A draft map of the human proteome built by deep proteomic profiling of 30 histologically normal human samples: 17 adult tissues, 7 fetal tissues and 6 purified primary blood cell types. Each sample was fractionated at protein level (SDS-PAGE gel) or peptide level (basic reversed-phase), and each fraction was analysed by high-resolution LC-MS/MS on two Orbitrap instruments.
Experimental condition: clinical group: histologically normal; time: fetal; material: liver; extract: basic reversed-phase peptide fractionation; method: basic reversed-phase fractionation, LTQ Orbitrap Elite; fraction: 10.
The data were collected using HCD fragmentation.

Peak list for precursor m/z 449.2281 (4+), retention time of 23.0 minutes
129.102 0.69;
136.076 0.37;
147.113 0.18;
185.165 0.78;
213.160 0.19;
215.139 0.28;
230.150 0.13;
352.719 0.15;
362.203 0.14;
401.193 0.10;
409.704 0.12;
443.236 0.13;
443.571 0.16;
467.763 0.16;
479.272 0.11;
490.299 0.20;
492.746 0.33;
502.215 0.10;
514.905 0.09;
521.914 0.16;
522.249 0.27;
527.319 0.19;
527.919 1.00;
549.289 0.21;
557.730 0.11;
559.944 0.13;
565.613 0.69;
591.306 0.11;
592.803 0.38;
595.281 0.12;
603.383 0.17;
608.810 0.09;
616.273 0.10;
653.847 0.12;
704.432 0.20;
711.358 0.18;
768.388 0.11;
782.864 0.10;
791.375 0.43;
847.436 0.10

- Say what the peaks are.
  y1-H2O at 129.102, y1 at 147.113, a2 at 185.165, b2 at 213.160, internal TI at 215.139, y2-H2O at 230.150, y6 2+ at 352.719, y3 at 362.203, y8 2+ at 467.763, y4 at 490.299, y13 3+ at 527.919, y14 3+ at 565.613, y5 at 603.383, y11 2+ at 653.847, y6 at 704.432, y12 2+ at 711.358, y13-NH3 2+ at 782.864, y13 2+ at 791.375

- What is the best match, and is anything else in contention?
  VIC[+57.0215]DKEDTETIKNTK (confident)